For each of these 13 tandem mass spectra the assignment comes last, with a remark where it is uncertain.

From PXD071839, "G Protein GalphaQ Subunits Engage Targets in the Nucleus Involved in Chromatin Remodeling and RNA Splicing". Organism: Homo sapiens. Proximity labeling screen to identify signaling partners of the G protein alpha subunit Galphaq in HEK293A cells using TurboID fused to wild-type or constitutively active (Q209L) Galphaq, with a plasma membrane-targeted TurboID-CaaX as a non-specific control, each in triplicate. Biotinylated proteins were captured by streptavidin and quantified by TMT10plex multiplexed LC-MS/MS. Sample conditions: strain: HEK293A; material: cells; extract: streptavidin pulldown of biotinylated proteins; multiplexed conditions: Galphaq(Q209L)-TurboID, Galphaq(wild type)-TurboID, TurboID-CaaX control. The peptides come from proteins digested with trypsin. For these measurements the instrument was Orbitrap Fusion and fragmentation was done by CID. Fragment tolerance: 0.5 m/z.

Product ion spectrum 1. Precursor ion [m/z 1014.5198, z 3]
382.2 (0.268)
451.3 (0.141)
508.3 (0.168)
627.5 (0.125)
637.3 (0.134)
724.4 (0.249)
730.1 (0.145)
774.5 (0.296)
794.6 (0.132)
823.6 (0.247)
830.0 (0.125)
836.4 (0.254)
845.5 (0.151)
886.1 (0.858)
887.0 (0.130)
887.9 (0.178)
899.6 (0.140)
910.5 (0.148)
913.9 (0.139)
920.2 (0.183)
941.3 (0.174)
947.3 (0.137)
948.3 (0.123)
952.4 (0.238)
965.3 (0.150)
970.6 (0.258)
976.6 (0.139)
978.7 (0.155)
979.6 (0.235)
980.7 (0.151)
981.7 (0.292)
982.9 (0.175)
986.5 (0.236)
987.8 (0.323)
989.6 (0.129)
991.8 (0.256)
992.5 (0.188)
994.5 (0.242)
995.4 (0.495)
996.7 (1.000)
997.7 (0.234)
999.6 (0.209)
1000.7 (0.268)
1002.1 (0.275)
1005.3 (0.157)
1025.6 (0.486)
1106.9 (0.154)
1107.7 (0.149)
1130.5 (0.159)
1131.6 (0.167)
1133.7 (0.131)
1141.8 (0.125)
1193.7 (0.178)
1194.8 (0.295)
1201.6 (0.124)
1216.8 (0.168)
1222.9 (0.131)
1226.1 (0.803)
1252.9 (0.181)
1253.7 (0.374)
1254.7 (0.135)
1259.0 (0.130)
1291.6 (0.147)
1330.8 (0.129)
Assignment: [TMTpro]-LENLPDTEDQETVDIN[Deamidated]SVSEGK[TMTpro] (highly likely)
Explained peaks:
451.3  y(1)
508.3  y(2)
637.3  y(3)
724.4  y(4)
823.6  y(5)
910.5  y(6)
1025.6  y(7)
1253.7  y(9)
627.5  y(9)++
913.9  y(14)++
774.5  b(4)
986.5  b(6)
1216.8  b(8)
845.5  b(12)++
952.4  b(14)++
836.4  b(12)-H2O++
886.1  b(13)-H2O++
1254.7  y(9) iso1

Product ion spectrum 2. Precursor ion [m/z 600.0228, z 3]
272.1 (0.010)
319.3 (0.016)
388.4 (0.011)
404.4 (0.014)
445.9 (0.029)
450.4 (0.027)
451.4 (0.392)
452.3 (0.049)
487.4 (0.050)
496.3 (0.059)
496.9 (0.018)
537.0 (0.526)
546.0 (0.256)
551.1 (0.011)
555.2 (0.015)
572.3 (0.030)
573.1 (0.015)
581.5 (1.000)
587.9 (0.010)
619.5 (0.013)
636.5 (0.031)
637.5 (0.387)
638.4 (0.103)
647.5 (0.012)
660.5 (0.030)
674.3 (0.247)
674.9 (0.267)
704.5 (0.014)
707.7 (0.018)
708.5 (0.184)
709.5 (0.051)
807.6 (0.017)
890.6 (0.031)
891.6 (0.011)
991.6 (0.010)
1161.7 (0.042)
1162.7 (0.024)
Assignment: [TMTpro]-GTALGWTVAWK[TMTpro] (almost certain)
Explained peaks:
451.4  y(1)
637.5  y(2)
708.5  y(3)
807.6  y(4)
647.5  b(4)
704.5  b(5)
890.6  b(6)
991.6  b(7)
496.3  b(7)++
546.0  b(8)++
1161.7  b(9)
581.5  b(9)++
674.3  b(10)++
487.4  b(7)-H2O++
537.0  b(8)-H2O++
572.3  b(9)-H2O++
452.3  y(1) iso1
638.4  y(2) iso1
709.5  y(3) iso1
891.6  b(6) iso1
1162.7  b(9) iso1

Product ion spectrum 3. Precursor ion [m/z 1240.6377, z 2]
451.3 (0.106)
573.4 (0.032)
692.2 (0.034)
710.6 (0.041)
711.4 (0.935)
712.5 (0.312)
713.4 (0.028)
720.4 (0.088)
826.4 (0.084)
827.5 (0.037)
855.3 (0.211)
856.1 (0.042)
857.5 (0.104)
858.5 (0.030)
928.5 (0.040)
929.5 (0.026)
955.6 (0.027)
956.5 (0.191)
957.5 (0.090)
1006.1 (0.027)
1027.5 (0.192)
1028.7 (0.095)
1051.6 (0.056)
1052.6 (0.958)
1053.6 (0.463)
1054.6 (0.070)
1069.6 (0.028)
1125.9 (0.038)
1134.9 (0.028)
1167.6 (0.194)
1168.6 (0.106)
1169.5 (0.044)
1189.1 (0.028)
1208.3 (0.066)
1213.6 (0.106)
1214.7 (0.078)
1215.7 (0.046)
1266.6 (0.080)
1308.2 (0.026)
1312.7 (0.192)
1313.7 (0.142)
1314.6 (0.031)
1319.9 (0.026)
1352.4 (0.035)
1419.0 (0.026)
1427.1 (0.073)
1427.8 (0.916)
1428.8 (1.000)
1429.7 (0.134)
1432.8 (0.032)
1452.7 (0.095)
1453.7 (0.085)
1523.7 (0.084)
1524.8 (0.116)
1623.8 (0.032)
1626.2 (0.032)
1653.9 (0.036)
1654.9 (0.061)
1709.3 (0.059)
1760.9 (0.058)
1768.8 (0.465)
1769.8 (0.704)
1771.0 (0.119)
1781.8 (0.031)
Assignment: [TMTpro]-HMFHVAWVDPEDPYK[TMTpro] via the M+1 peak (almost certain)
Explained peaks:
451.3  y(1)
711.4  y(3)
826.4  y(4)
955.6  y(5)
1052.6  y(6)
1167.6  y(7)
1266.6  y(8)
1452.7  y(9)
1523.7  y(10)
573.4  b(2)
720.4  b(3)
857.5  b(4)
956.5  b(5)
1027.5  b(6)
1213.6  b(7)
1312.7  b(8)
1427.8  b(9)
1524.8  b(10)
1653.9  b(11)
1768.8  b(12)
928.5  a(5)
712.5  y(3) iso1
827.5  y(4) iso1
858.5  b(4) iso1
957.5  b(5) iso1
1028.7  b(6) iso1
1053.6  y(6) iso1
1168.6  y(7) iso1
1214.7  b(7) iso1
1313.7  b(8) iso1
1428.8  b(9) iso1
1453.7  y(9) iso1

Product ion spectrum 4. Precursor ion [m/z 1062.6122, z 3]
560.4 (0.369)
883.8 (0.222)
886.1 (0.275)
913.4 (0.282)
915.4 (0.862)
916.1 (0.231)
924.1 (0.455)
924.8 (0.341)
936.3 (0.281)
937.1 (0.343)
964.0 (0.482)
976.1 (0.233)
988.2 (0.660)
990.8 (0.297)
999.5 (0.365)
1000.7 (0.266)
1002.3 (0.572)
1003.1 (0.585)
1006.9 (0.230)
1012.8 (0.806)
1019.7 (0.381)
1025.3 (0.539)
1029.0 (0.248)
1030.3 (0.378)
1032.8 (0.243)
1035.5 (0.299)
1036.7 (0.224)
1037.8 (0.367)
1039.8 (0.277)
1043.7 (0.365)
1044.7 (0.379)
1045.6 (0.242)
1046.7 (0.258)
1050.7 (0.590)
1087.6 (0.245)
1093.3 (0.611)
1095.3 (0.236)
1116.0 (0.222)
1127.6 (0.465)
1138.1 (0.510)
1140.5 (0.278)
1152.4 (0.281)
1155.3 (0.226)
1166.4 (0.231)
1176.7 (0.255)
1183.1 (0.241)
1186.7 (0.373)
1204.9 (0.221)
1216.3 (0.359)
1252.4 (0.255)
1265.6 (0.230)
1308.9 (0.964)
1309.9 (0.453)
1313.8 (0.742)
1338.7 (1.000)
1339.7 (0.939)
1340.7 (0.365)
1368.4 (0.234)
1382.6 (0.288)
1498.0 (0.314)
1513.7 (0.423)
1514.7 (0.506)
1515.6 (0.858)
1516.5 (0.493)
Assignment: [TMTpro]-ALAPLLLAFVTK[TMTpro]PNSALESC[Carbamidomethyl]SFAR via the M+1 peak (less likely) / [TMTpro]-ALAPLLLAFVTK[TMTpro]PN[Deamidated]SALESC[Carbamidomethyl]SFAR (less likely) / [TMTpro]-C[Carbamidomethyl]K[TMTpro]PNQTRTYDPEGFK[TMTpro]K[TMTpro] (less likely)
Explained peaks under the best match:
1127.6  y(10)
1338.7  y(12)
886.1  y(13)++
1095.3  y(17)++
560.4  b(3)
883.8  b(6)
924.1  b(12)++
1039.8  a(8)
1339.7  y(12) iso1

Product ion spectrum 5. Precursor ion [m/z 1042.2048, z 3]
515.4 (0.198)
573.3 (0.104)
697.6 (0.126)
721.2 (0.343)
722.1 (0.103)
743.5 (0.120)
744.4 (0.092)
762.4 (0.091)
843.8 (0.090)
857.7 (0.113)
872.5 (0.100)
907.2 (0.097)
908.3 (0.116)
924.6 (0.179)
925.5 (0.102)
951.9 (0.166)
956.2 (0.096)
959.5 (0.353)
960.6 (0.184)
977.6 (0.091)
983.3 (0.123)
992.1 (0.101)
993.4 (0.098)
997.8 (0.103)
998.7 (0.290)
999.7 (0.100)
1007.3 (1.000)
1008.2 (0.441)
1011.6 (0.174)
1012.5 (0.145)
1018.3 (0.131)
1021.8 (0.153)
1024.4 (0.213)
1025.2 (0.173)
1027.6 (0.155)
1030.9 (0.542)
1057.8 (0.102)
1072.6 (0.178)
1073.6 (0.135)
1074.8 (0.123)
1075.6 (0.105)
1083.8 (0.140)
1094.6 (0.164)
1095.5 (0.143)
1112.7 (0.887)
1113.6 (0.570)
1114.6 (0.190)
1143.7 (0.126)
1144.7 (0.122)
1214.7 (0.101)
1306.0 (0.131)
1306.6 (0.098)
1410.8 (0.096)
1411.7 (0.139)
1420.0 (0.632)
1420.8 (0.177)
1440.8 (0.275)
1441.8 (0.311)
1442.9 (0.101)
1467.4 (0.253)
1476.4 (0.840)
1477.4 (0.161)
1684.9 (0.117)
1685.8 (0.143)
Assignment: [TMTpro]-EVLDYSTPTTN[Deamidated]GTPEAALSEDINLIR (highly likely)
Explained peaks:
515.4  y(4)
743.5  y(6)
872.5  y(7)
959.5  y(8)
1072.6  y(9)
1143.7  y(10)
1214.7  y(11)
1440.8  y(13)
721.2  y(13)++
857.7  y(16)++
908.3  y(17)++
1007.3  y(19)++
1057.8  y(20)++
924.6  b(5)
1011.6  b(6)
1112.7  b(7)
1411.7  b(10)
1684.9  b(13)
956.2  b(15)++
1083.8  b(18)++
1306.0  b(22)++
1094.6  b(7)-H2O
1018.3  b(17)-H2O++
925.5  b(5) iso1
960.6  y(8) iso1
1073.6  y(9) iso1
1095.5  b(7)-H2O iso1
1113.6  b(7) iso1
1441.8  y(13) iso1
1685.8  b(13) iso1

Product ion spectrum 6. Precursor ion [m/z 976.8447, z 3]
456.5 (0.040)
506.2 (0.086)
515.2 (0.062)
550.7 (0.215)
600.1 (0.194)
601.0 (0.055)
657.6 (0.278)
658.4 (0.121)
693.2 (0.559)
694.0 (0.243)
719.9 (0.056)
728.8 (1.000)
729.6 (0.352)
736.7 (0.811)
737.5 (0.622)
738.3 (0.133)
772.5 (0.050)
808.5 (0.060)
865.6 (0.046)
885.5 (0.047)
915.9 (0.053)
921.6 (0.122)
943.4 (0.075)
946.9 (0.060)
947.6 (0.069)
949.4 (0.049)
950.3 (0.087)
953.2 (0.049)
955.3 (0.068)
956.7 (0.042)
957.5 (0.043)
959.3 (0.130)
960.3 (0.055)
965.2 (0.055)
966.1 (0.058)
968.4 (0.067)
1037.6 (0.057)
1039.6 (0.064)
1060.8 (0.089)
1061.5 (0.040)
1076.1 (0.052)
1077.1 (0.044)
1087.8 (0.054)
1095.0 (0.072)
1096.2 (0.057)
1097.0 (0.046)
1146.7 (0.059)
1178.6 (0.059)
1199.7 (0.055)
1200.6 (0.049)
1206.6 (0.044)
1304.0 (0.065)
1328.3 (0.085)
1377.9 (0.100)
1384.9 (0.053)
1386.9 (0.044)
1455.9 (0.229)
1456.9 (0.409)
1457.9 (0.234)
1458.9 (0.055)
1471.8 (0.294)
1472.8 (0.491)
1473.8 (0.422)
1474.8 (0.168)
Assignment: [TMTpro]-LLSHSSVAVDAAPPN[Deamidated]QGGLATC[Carbamidomethyl]SDVR via the M+1 peak (about even) / [TMTpro]-LLSHSSVAVDAAPPNQ[Deamidated]GGLATC[Carbamidomethyl]SDVR via the M+1 peak (less likely) / [TMTpro]-LLSHSSVAVDAAPPNQGGLATC[Carbamidomethyl]SDVR via the M+2 peak (less likely)
Explained peaks under the best match:
808.5  y(7)
921.6  y(8)
1472.8  y(14)
736.7  y(14)++
772.5  y(15)++
865.6  y(17)++
950.3  y(19)++
550.7  b(8)++
600.1  b(9)++
657.6  b(10)++
1384.9  b(11)
693.2  b(11)++
1455.9  b(12)
728.8  b(12)++
1060.8  b(19)++
1473.8  y(14) iso1

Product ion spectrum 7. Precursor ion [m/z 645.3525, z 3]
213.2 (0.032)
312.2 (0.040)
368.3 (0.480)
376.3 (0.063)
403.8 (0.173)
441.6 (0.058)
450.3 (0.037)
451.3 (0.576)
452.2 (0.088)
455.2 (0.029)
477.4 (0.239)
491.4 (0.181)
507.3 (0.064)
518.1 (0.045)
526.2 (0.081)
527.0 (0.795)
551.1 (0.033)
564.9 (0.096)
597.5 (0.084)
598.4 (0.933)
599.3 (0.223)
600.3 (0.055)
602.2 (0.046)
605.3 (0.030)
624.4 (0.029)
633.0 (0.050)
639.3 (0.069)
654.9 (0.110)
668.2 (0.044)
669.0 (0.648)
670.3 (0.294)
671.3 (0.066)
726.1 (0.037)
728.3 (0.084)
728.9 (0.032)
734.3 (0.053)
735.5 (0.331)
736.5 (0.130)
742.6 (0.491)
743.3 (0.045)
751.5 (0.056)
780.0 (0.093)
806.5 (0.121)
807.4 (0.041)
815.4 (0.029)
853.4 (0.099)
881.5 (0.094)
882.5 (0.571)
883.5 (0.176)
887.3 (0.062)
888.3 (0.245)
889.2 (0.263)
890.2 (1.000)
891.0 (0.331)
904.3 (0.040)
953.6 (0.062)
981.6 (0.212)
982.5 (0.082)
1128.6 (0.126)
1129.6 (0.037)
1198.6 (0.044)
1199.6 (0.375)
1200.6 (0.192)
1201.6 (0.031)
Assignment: [TMTpro]-AMYPDVFAHFK[TMTpro] (almost certain)
Explained peaks:
451.3  y(1)
598.4  y(2)
735.5  y(3)
368.3  y(3)++
806.5  y(4)
403.8  y(4)++
953.6  y(5)
477.4  y(5)++
527.0  y(6)++
633.0  y(8)++
780.0  y(10)++
376.3  b(1)
507.3  b(2)
670.3  b(3)
882.5  b(5)
981.6  b(6)
491.4  b(6)++
1128.6  b(7)
564.9  b(7)++
1199.6  b(8)
669.0  b(9)++
742.6  b(10)++
452.2  y(1) iso1
599.3  y(2) iso1
671.3  b(3) iso1
736.5  y(3) iso1
807.4  y(4) iso1
883.5  b(5) iso1
982.5  b(6) iso1
1129.6  b(7) iso1
1200.6  b(8) iso1

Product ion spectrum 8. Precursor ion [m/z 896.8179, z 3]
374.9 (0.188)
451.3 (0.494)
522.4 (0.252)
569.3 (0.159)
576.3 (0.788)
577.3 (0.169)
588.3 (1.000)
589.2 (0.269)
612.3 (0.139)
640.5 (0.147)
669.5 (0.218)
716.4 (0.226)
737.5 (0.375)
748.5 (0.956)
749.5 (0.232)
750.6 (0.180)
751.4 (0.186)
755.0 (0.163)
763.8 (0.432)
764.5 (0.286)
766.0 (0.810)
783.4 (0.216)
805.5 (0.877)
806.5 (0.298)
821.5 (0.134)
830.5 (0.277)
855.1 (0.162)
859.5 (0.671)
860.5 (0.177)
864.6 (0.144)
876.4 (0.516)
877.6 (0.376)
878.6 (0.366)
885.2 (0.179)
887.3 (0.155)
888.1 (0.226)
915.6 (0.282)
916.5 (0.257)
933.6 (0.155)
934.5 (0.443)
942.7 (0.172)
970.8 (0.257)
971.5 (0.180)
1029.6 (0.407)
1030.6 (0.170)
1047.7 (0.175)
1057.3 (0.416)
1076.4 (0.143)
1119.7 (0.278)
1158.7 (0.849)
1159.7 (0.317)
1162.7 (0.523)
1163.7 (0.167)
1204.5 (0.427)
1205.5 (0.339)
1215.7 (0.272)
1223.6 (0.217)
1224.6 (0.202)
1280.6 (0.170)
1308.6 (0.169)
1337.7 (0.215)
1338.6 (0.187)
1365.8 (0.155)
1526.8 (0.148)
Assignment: [TMTpro]-GDVPSVGLEGPDVDLQ[Deamidated]GPEAK[TMTpro] (almost certain)
Explained peaks:
451.3  y(1)
522.4  y(2)
748.5  y(4)
374.9  y(4)++
805.5  y(5)
934.5  y(6)
1047.7  y(7)
1162.7  y(8)
737.5  y(11)++
766.0  y(12)++
830.5  y(13)++
887.3  y(14)++
915.6  y(15)++
1057.3  y(18)++
576.3  b(3)
859.5  b(6)
1029.6  b(8)
1158.7  b(9)
1215.7  b(10)
1526.8  b(13)
763.8  b(13)++
942.7  b(16)++
971.5  b(17)++
1119.7  b(20)++
755.0  b(13)-H2O++
933.6  b(16)-H2O++
821.5  b(14)++ or y(13)-H2O++
577.3  b(3) iso1
749.5  y(4) iso1
806.5  y(5) iso1
860.5  b(6) iso1
1159.7  b(9) iso1
1163.7  y(8) iso1

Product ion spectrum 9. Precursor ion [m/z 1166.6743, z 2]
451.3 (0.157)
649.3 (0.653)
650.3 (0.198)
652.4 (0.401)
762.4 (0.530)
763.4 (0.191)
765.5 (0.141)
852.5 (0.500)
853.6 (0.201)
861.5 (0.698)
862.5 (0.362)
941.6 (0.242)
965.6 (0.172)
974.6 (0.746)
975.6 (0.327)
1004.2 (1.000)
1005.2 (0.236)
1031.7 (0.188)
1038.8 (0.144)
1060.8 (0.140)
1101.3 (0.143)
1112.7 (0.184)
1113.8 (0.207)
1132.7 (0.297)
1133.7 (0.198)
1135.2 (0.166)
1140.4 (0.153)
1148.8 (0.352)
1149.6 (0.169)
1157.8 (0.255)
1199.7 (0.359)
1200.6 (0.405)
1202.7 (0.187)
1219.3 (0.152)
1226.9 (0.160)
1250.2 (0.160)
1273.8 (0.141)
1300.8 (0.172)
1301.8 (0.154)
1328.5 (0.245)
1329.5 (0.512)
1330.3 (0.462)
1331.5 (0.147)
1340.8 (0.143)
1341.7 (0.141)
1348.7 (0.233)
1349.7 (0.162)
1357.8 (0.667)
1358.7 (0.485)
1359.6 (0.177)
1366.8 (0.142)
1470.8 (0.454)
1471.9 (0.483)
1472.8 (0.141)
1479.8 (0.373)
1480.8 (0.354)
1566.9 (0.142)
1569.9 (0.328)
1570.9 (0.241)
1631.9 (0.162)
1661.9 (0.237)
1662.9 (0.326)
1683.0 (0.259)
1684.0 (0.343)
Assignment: [TMTpro]-TQDIVLGTSFLSINSK[TMTpro] via the M+1 peak (highly likely)
Explained peaks:
451.3  y(1)
652.4  y(3)
765.5  y(4)
852.5  y(5)
965.6  y(6)
1112.7  y(7)
1199.7  y(8)
1300.8  y(9)
1357.8  y(10)
1470.8  y(11)
1569.9  y(12)
1683.0  y(13)
649.3  b(3)
762.4  b(4)
861.5  b(5)
974.6  b(6)
1031.7  b(7)
1132.7  b(8)
1366.8  b(10)
1479.8  b(11)
1566.9  b(12)
1340.8  y(10)-NH3
1202.7  b(9)-NH3
1348.7  b(10)-H2O
1661.9  b(13)-H2O
1662.9  b(13)-NH3
650.3  b(3) iso1
763.4  b(4) iso1
853.6  y(5) iso1
862.5  b(5) iso1
975.6  b(6) iso1
1133.7  b(8) iso1
1301.8  y(9) iso1
1341.7  y(10)-NH3 iso1
1358.7  y(10) iso1
1471.9  y(11) iso1
1480.8  b(11) iso1
1570.9  y(12) iso1

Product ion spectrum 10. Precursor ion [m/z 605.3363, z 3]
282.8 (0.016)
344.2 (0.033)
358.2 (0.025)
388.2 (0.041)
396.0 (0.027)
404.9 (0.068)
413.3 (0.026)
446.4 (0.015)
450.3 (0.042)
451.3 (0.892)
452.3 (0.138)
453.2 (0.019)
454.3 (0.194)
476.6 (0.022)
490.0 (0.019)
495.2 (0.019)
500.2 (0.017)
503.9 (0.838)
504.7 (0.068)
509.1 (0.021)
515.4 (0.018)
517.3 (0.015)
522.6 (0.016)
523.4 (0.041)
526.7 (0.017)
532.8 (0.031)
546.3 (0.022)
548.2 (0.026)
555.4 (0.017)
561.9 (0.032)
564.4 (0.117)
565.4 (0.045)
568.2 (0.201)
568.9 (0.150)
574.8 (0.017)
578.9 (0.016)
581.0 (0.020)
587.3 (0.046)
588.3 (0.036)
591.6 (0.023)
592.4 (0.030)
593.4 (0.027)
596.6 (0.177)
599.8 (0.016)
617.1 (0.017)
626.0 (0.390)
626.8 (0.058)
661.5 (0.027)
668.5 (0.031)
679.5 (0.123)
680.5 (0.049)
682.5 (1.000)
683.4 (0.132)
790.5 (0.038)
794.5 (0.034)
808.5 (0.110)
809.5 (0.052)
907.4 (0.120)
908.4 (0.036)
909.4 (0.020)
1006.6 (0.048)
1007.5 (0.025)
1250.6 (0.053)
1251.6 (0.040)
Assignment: [TMTpro]-N[Deamidated]MQDLVEDLK[TMTpro] (about even) / [TMTpro]-NMQ[Deamidated]DLVEDLK[TMTpro] (less likely)
Explained peaks under the best match:
451.3  y(1)
564.4  y(2)
679.5  y(3)
808.5  y(4)
404.9  y(4)++
794.5  b(4)
907.4  b(5)
1006.6  b(6)
503.9  b(6)++
1250.6  b(8)
626.0  b(8)++
682.5  b(9)++
790.5  y(4)-H2O
523.4  a(2)
454.3  y(5)++ or b(5)++
568.2  b(7)++ or y(7)++
452.3  y(1) iso1
565.4  y(2) iso1
680.5  y(3) iso1
809.5  y(4) iso1
908.4  b(5) iso1
1007.5  b(6) iso1
1251.6  b(8) iso1

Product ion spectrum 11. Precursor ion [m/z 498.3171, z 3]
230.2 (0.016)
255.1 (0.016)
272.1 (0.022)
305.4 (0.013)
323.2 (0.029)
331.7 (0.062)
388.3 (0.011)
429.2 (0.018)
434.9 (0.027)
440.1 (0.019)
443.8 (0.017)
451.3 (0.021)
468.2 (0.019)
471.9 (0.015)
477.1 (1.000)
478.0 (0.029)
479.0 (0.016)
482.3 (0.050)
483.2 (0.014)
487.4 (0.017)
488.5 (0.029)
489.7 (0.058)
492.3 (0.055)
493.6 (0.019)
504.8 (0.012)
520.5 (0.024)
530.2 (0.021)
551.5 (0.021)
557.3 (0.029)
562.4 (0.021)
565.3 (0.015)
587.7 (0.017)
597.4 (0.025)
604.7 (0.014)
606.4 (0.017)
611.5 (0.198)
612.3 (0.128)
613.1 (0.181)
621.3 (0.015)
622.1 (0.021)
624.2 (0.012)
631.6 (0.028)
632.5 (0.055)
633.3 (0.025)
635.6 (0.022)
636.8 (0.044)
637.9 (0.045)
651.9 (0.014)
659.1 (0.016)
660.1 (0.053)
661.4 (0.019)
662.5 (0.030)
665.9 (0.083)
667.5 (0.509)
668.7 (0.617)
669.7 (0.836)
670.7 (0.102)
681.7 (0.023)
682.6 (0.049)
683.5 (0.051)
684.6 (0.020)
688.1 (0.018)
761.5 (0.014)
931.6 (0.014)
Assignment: [TMTpro]-SAVAVGK[TMTpro]PR (about even)
Explained peaks:
272.1  y(2)
551.5  y(8)++
562.4  b(3)
611.5  b(7)++
660.1  b(8)++

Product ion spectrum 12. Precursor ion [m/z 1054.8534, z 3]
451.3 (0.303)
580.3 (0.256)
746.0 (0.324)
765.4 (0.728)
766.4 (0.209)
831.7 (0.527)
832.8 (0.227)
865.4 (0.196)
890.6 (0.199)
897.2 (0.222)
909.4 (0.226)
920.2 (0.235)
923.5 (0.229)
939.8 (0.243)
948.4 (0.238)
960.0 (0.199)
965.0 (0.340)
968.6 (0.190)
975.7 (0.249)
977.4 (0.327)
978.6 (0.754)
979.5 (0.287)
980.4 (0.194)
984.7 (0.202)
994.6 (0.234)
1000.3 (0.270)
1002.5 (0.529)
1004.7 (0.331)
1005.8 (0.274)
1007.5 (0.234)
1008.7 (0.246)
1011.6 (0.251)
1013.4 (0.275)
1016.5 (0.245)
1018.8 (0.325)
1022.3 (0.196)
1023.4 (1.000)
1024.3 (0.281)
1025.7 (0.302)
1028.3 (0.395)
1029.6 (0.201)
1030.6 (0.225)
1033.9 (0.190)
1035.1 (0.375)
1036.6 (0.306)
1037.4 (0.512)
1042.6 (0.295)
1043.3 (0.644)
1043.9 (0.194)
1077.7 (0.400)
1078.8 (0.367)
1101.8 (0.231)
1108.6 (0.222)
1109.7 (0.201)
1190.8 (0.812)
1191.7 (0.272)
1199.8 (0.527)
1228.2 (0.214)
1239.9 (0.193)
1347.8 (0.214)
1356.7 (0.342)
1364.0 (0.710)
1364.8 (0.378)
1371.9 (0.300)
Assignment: [TMTpro]-GSVSETIVIDDEEDMETNQGQEK[TMTpro] via the M+1 peak (about even) / [TMTpro]-GSVSETIVIDDEEDMETN[Deamidated]QGQEK[TMTpro] (less likely) / [TMTpro]-GSVSETIVIDDEEDMETNQ[Deamidated]GQEK[TMTpro] (less likely)
Explained peaks under the best match:
451.3  y(1)
580.3  y(2)
765.4  y(4)
1007.5  y(6)
1108.6  y(7)
1043.3  y(15)++
1199.8  y(18)++
865.4  b(6)
978.6  b(7)
1077.7  b(8)
1190.8  b(9)
766.4  y(4) iso1
979.5  b(7) iso1
1191.7  b(9) iso1

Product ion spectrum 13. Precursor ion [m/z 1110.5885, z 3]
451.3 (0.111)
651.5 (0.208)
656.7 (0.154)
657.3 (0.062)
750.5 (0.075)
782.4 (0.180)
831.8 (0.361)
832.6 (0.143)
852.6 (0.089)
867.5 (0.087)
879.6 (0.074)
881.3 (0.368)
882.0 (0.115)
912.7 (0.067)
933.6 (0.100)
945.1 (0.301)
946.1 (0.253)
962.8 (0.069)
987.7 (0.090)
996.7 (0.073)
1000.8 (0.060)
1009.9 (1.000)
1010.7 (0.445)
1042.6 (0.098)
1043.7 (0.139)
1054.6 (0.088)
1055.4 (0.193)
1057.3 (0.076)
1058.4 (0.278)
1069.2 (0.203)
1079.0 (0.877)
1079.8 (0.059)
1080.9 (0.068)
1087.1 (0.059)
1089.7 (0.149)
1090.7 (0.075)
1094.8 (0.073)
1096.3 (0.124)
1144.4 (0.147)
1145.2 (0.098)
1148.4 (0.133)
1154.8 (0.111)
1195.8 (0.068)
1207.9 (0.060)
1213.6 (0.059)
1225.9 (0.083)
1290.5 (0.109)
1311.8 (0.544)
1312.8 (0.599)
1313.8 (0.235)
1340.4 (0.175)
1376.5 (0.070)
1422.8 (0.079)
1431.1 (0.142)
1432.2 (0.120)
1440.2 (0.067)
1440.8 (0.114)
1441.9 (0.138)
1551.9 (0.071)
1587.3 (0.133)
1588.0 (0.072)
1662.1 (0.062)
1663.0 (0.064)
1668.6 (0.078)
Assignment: no confident match